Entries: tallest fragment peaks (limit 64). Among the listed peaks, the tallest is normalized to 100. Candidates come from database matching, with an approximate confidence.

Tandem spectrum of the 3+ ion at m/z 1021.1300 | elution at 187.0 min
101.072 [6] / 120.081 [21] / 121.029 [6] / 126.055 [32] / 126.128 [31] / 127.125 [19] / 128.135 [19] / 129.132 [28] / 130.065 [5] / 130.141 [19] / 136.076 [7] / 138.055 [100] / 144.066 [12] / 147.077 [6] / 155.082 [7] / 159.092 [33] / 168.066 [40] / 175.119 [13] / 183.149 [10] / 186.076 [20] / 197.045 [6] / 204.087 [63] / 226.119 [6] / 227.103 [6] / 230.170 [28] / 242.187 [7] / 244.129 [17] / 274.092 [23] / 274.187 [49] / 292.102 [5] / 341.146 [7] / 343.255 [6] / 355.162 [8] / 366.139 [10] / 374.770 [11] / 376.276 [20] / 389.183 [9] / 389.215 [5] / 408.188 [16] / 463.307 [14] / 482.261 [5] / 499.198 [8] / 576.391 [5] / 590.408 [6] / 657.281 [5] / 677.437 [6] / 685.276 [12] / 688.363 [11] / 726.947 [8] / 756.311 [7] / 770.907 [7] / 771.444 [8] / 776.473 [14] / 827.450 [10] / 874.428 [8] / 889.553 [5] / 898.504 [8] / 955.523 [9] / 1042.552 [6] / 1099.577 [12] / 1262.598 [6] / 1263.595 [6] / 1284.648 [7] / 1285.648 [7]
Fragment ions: 175.119 [y1], 274.187 [y2], 389.215 [y3], 688.363 [y6], 898.504 [y8], 955.523 [y9], 1042.552 [y10], 1099.577 [y11], 1284.648 [y13], 101.072 [immonium Q], 120.081 [immonium F], 159.092 [immonium W], 1285.648 [y13 isotope]
Possible sequences:
* [+43.0058]-QLGC[+57.0215]GWAMSAPGNAWFGQGSGPIALDDVR [good]
Modified residues: carbamylation on the N-terminus and carbamidomethylation on C4
Precursor mass error: -9.4 ppm
Residues whose order the peaks leave open: Q1-F16, G17-Q18, P22-I23, A24-D26

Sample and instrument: Source organism: Homo sapiens. Conditions of this sample: material: induced sputum supernatant. The proteins had been digested by trypsin. The experiment used HCD for fragmentation.